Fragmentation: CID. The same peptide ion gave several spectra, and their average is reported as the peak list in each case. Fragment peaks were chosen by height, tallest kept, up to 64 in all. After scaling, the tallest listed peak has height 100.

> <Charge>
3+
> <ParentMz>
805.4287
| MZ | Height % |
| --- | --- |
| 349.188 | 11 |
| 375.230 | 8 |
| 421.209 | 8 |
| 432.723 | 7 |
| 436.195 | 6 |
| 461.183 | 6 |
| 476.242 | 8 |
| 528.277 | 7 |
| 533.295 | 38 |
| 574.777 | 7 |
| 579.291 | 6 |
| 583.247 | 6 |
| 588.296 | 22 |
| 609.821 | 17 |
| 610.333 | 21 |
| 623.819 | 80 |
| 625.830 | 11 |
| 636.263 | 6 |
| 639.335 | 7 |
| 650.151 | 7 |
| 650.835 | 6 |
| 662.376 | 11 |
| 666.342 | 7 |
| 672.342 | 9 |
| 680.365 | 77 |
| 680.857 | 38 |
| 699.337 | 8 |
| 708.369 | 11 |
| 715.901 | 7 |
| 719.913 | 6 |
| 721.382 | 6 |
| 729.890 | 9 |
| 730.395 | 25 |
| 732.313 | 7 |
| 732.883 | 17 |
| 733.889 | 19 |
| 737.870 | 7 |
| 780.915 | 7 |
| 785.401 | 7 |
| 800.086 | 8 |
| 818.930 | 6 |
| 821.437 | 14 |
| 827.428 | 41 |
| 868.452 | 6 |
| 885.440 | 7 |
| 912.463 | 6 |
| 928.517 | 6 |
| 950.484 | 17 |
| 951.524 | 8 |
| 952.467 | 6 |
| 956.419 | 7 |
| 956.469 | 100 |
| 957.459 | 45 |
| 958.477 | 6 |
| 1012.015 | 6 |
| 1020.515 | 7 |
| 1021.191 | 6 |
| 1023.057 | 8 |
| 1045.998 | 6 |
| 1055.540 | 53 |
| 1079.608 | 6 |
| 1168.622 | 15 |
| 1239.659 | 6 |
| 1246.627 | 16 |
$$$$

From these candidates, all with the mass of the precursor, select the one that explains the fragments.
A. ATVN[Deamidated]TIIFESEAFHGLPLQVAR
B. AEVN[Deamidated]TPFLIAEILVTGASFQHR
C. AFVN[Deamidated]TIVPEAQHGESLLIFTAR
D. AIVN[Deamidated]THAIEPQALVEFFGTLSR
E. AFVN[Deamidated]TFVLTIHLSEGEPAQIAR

Answer: D, AIVN[Deamidated]THAIEPQALVEFFGTLSR.

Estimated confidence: 99%
Assigned peaks:
- 375.230: y3
- 533.295: y5
- 680.365: y6
- 827.428: y7
- 956.469: y8
- 1055.540: y9
- 528.277: y9^2
- 1168.622: y10
- 1239.659: y11
- 732.883: y13^2
- 708.369: b7
- 821.437: b8
- 950.484: b9
- 588.296: b11^2
- 1246.627: b12
- 623.819: b12^2
- 729.890: b14^2
- 1020.515: b19^2
- 579.291: b11-H2O^2
- 721.382: b14-NH3^2
- 785.401: b15-H2O^2
- 1012.015: b19-NH3^2
- 957.459: y8 13C
- 958.477: y8 13C2